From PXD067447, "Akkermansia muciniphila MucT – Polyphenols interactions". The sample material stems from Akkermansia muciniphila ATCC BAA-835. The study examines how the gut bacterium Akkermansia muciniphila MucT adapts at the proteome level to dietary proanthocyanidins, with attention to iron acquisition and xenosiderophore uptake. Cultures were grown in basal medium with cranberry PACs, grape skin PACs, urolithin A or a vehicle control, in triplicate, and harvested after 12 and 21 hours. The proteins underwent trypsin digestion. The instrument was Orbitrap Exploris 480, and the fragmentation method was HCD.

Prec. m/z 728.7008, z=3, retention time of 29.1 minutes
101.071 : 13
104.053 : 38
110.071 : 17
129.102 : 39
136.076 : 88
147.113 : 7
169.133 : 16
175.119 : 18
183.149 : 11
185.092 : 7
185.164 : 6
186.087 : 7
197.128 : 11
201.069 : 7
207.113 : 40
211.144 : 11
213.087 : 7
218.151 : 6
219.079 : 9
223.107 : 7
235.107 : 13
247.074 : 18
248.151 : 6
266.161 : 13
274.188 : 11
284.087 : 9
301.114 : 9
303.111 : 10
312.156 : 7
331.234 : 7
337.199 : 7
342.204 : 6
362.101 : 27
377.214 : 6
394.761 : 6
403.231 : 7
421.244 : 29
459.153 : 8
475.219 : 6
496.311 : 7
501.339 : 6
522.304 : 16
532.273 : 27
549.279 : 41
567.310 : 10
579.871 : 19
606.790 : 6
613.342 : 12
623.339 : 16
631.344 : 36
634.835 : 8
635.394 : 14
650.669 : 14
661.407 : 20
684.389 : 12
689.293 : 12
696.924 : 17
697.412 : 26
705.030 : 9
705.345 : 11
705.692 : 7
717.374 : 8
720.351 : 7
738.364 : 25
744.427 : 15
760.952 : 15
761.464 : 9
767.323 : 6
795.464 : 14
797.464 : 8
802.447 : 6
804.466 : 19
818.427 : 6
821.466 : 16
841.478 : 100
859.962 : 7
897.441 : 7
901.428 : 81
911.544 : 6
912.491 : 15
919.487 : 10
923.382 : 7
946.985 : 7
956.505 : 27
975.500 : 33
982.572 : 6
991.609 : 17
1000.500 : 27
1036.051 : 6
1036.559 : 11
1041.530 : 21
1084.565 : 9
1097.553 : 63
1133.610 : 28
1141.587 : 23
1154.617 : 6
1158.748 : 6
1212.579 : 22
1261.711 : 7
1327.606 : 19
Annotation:
imm Y	136.076
a2	207.113
y16 2+	975.500
y9	1133.610
y1	175.119
y4	522.304
y6	821.466
y16 3+	650.669
y5	635.394
imm Q	101.071
b2	235.107
y8	1036.559
y9 2+	567.310
y14 2+	859.962
b8	923.382
y10	1261.711
y15 2+	946.985
y13 2+	802.447
Candidates, best first:
1. AYGC[Propionamide]DDKVKPSQWLAIYR, probability 0.75